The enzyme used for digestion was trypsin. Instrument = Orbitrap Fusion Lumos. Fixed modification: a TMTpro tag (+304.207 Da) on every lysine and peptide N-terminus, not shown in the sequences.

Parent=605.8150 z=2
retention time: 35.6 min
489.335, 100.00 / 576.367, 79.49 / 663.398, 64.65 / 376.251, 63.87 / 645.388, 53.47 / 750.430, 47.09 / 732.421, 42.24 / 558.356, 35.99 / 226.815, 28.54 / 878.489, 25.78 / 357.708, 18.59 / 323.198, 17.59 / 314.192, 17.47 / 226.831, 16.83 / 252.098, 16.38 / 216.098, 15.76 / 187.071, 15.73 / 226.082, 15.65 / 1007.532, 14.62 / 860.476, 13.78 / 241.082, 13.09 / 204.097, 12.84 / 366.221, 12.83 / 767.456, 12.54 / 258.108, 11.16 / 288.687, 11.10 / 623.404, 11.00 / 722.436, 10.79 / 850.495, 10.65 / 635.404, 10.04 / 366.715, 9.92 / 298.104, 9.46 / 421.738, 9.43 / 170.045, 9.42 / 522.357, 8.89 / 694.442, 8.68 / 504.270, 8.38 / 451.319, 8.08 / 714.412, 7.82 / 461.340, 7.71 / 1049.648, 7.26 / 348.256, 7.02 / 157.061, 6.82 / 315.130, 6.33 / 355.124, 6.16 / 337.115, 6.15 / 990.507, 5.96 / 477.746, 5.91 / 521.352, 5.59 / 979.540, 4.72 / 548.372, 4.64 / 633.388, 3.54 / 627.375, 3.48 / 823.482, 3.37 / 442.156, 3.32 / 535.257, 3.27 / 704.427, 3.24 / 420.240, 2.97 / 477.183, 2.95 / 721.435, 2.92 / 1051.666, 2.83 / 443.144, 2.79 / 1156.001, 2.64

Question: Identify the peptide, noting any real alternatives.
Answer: AISSSQENA (99%)

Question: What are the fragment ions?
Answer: 204.10 [y2]; 376.25 [b1]; 489.34 [b2]; 576.37 [b3]; 663.40 [b4]; 750.43 [b5]; 878.49 [b6]; 1007.53 [b7]; 187.07 [y2-NH3]; 315.13 [y3-H2O]; 558.36 [b3-H2O]; 645.39 [b4-H2O]; 732.42 [b5-H2O]; 860.48 [b6-H2O]; 990.51 [b7-NH3]; 348.26 [a1]; 461.34 [a2]; 548.37 [a3]; 635.40 [a4]; 722.44 [a5]; 850.50 [a6]; 979.54 [a7]; 216.10 [internal SQ]; 258.11 [internal QE]

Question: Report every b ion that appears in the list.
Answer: b1, b2, b3, b4, b5, b6 and b7.